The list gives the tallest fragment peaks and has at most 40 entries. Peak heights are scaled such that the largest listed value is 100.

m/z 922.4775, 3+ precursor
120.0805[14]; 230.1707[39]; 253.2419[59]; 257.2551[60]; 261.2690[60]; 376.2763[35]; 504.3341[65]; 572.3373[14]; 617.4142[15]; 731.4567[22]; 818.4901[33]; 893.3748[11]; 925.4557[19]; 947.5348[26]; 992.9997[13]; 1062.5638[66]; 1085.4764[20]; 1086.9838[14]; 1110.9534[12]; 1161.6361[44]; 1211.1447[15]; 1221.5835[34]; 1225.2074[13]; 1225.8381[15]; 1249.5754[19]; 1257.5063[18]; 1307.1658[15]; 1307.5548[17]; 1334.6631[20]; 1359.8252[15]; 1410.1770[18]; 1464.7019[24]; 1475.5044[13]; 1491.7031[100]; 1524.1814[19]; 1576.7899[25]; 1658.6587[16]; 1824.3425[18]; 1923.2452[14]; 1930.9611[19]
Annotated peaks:
120.0805 imm(F)
230.1707 intact tag
376.2763 y1
504.3341 y2
572.3373 b3
617.4142 y3
731.4567 y4
818.4901 y5
925.4557 b7-NH3
947.5348 y6
1062.5638 y7
1085.4764 b8-NH3
1161.6361 y8
1221.5835 a9
1249.5754 b9
1491.7031 b11
Ranked matches: {"(tmt)-EGRPSGEC(cam)FIELVDESNLQK(tmt)": "high, 99%"}
Mods: a TMT 6/10/11-plex tag on the N-terminus, carbamidomethylation on C8 and a TMT 6/10/11-plex tag on K20
Calculated monoisotopic mass: 2764.4107 Da
Precursor error: -0.0 ppm
Backbone bonds with an ion: 11 of 19
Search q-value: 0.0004
Neutral mass: 2764.411 Da
Residues whose order the peaks leave open: E1-R3, P4-F9, I10-E11

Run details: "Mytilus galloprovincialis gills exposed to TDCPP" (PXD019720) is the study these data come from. Origin (species): Mytilus galloprovincialis. Mediterranean mussels were exposed for 7 and 28 days to seawater (control), an acetone solvent control, or 10 µg/L of the flame retardant TDCPP, and their gill proteomes were compared. Gill protein pools from the six treatments were labelled with TMT 6-plex, with one pool per treatment in each of three multiplexed experiments. Each experiment was split into eight high-pH reversed-phase fractions. Sample details: run type: fraction series; material: gills; mixed conditions: control, solvent control (acetone) and TDCPP 10 µg/L at 7 and 28 days; extract: high pH reversed-phase peptide fraction; fraction: fraction 3. The protease here was trypsin. The experiment used LTQ Orbitrap Elite as its mass spectrometer.